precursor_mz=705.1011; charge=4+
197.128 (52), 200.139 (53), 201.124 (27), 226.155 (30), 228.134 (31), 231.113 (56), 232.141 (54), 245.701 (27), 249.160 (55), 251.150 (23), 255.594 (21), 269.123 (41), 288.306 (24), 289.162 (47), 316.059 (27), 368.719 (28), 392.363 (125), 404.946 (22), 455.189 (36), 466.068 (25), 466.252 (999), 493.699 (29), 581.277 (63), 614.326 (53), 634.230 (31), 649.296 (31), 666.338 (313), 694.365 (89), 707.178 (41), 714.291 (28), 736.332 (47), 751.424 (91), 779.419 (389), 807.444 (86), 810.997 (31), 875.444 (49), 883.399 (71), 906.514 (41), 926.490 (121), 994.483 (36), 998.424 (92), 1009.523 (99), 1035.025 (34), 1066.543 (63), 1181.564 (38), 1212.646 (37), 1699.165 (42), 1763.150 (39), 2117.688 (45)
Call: RTFFNIFTAAAGPGNADC[Carbamidomethyl]VILDPHGR, probability 90%
Molecular formula: C125H189N37O36S; Monoisotopic mass: 2816.3817 Da; Intensity explained: 66%; Cleavages seen: 11 of 25; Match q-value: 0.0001; Neutral mass: 2816.375 Da; Order taken from the database: R1-N5, T8-A16, P23-H24, G25-R26
Peak annotations: y2 +GR = 232.141 | y4 +PH = 466.252 | y5 +D = 581.277 | y6 +L = 694.365 | y7 +I = 807.444 | y8 +V = 906.514 | y9 +C[Carbamidomethyl] = 1066.543 | y10 +D = 1181.564 | b5 = 666.338 | b6 +I = 779.419 | b7 +F = 926.490 | b8-18 = 1009.523 | a6 = 751.424 | internal NI-28 = 200.139 | internal NI = 228.134 | internal PGN = 269.123 | internal PGNAD = 455.189

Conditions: This sample is of Schistosoma mansoni origin. Recorded for this sample: material: esophageal fragment; time: adult, 45 days after mouse infection. Proteolysis was carried out with trypsin.